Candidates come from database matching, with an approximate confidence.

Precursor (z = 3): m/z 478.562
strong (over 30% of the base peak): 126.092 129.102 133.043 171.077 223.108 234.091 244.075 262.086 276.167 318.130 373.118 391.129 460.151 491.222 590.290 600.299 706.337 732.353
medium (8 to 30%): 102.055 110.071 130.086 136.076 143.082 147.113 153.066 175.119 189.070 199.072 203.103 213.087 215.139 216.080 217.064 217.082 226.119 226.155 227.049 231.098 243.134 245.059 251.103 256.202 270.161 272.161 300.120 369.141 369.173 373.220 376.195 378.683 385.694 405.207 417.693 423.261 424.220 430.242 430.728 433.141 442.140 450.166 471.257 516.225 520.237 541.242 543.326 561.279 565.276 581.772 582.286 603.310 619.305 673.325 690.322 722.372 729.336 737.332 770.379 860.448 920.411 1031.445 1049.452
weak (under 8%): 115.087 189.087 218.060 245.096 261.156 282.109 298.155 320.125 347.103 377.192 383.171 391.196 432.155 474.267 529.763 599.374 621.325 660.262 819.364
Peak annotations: none made
Likeliest peptide: unknown
Observed mass: 1432.664 Da

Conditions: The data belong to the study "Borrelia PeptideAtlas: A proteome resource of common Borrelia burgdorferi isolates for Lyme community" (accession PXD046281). This one is from Borreliella burgdorferi. Sample conditions: run type: fraction series; strain: B31-5A4; extract: total proteome, high pH reversed-phase fractionation; fraction: fraction 7.